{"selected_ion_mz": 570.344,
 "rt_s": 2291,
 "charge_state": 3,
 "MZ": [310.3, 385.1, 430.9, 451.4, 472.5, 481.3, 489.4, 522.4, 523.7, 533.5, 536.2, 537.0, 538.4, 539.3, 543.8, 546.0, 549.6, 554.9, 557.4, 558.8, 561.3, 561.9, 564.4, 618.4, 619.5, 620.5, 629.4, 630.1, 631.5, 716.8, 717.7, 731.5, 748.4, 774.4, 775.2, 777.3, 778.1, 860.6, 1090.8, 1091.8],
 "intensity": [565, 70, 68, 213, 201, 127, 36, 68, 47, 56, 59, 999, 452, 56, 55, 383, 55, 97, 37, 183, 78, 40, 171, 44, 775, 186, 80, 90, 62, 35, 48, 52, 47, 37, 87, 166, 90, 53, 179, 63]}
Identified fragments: 451.4 y1 | 522.4 y2 | 619.5 y3 | 310.3 y3^2 | 748.4 y4 | 489.4 y6^2 | 860.6 b5 | 430.9 b5^2 | 481.3 b6^2 | 1090.8 b7 | 546.0 b7^2 | 630.1 b9^2 | 731.5 y4-NH3 | 472.5 b6-H2O^2 | 537.0 b7-H2O^2 | 564.4 parent-H2O^3 | 620.5 y3 M+1 | 1091.8 b7 M+1
Candidate: (tmtpro)-LQVSQTEPAK(tmtpro) (99%)
PTMs: a TMTpro tag on the N-terminus and a TMTpro tag on K10
Chemical formula: C63[13C]14H131N15[15N]4O23
Bonds covered: 6 of 9
Source protein: Msx2-interacting protein (SPEN, Q96T58)
Species: Homo sapiens
Neutral mass: 1708.010 Da
Residues whose order the peaks leave open: L1-S4

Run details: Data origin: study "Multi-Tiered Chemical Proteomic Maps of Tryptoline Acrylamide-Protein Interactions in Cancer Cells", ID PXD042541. Derived from Homo sapiens. The study maps protein targets of stereochemically defined, alkyne-tagged tryptoline acrylamide electrophiles (stereoprobes) in human cancer cells. It combines protein-directed and cysteine-directed activity-based protein profiling of compound-treated cells. Each run appears to combine several compound treatments in one multiplexed sample. Sample details: strain: Ramos; material: cells. Digest: trypsin. Method used for fragmentation: CID. Fragments were measured at unit resolution, so match them within 0.5 m/z.